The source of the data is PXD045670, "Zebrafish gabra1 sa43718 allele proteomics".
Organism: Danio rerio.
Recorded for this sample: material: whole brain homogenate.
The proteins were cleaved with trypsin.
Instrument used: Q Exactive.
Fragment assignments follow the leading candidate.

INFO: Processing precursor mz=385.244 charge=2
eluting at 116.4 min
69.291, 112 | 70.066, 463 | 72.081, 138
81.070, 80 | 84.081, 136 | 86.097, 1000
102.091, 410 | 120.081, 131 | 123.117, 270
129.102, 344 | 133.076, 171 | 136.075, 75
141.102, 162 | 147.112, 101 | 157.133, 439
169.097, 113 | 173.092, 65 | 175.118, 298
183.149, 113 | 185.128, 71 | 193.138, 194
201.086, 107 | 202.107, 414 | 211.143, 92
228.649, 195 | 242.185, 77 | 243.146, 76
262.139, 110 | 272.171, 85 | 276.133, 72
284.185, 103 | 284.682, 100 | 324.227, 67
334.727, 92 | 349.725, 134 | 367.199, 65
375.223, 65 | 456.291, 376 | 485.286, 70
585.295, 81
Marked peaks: 70.066 -> P immonium; 84.081 -> K-17 immonium; 86.097 -> L/I immonium; 141.102 -> a2; 169.097 -> b2; 262.139 -> y2; 324.227 -> int(PLI); 349.725 -> y6^2; 375.223 -> y3
Likeliest peptide: APLILKD
P(correct): 90%
Also possible: none close
Modified residues: none
Formula: C36H64N8O10
Intensity explained: 31%
Neutral mass: 768.473 Da
Order not shown by the fragments: K6-D7